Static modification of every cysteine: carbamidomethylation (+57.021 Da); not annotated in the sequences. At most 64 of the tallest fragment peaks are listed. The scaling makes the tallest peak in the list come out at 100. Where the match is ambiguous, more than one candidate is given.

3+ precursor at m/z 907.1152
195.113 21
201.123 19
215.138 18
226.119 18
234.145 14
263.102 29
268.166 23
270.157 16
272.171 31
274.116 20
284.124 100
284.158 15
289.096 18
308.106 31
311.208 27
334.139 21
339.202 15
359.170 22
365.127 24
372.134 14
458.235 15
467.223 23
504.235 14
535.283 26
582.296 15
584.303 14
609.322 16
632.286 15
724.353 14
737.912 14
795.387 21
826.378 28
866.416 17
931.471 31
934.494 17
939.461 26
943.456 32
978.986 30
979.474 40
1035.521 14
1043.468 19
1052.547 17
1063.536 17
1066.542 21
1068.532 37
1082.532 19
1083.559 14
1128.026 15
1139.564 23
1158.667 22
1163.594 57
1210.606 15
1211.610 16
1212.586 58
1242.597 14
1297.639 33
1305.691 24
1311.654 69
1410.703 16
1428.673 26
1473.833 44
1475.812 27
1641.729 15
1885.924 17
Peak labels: 289.096 [int CGA], 308.106 [b2], 359.170 [int PNF], 365.127 [b3], 458.235 [int PNFV], 632.286 [b6-H2O], 931.471 [b9], 943.456 [y17++], 978.986 [y18++], 1035.521 [y19++], 1068.532 [y9], 1083.559 [y20-NH3++], 1139.564 [y10], 1210.606 [y11], 1211.610 [y11 M+1], 1297.639 [y12], 1428.673 [y13], 1885.924 [y17]
First choice: FCGATLIAPNFVMSAAHCVANVNVR
ID confidence: 0.90
Monoisotopic mass: 2718.3193 Da
Matched intensity: 27%
Protein: Neutrophil elastase (ELANE, P08246)
Residues: 54-78
Neutral mass: 2718.324 Da
Stretches of unproven order: F1-C2, A4-L6, N10-V12, H17-R25

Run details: Sample source (organism): Homo sapiens. Conditions of this sample: material: wound fluid; clinical group: fingertip amputation wound; treatment: silicone finger cap. The proteins had been digested by trypsin. The peptides were measured on Q Exactive HF.